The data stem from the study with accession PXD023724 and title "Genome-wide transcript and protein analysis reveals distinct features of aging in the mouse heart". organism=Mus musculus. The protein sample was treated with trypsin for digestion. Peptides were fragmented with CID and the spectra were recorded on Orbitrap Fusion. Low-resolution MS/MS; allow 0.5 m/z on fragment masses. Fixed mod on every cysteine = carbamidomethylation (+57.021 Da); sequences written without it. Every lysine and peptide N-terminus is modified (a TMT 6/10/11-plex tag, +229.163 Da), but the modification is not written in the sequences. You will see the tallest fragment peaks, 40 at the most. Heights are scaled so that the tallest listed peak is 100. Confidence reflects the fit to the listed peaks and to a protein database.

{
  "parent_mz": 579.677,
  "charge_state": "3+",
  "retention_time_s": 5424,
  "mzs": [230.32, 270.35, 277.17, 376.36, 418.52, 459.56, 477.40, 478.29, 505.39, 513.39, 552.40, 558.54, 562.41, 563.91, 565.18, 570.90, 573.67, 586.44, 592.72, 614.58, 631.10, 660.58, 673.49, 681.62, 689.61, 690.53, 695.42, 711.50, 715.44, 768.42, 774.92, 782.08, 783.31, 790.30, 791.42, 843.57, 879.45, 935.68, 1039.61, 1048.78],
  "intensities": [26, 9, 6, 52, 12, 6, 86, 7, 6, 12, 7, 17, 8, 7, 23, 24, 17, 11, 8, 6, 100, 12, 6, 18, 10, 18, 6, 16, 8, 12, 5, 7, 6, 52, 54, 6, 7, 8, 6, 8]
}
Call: no confident match
Observed mass: 1736.009 Da